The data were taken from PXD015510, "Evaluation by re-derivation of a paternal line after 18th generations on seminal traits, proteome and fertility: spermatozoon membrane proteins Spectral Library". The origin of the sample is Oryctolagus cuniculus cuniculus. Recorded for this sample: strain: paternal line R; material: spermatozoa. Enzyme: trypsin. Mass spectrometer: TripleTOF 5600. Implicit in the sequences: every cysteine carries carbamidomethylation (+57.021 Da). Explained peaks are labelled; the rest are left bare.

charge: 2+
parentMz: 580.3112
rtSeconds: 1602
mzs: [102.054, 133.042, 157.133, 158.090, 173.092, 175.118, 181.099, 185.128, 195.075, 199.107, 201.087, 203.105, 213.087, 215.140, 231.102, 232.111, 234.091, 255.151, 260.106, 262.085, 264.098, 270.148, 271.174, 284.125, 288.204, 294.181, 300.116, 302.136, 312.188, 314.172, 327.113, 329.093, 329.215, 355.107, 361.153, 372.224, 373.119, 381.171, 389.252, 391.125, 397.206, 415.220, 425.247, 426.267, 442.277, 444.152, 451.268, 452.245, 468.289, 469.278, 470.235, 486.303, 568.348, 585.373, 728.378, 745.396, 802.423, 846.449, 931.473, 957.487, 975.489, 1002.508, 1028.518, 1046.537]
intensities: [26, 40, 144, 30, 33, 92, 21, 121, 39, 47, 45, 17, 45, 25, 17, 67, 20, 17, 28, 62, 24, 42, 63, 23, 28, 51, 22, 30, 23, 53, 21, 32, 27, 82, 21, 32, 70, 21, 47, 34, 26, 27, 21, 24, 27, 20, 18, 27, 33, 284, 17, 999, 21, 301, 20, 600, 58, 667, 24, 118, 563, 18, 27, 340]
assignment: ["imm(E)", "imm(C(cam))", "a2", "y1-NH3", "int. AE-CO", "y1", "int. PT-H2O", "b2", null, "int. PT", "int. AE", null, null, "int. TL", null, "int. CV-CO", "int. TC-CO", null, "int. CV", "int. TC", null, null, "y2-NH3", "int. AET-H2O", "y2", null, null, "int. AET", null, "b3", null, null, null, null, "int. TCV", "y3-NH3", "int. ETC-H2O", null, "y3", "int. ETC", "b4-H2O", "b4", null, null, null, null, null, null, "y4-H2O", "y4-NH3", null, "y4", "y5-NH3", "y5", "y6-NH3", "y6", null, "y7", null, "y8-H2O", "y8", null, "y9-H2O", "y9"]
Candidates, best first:
- LAETCVPTLR	99%
Modified residues: only the fixed ones
Theoretical neutral mass: 1158.6067 Da
Cleavages seen: 9 of 9
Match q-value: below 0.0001
Taxon: Oryctolagus cuniculus
Neutral mass: 1158.608 Da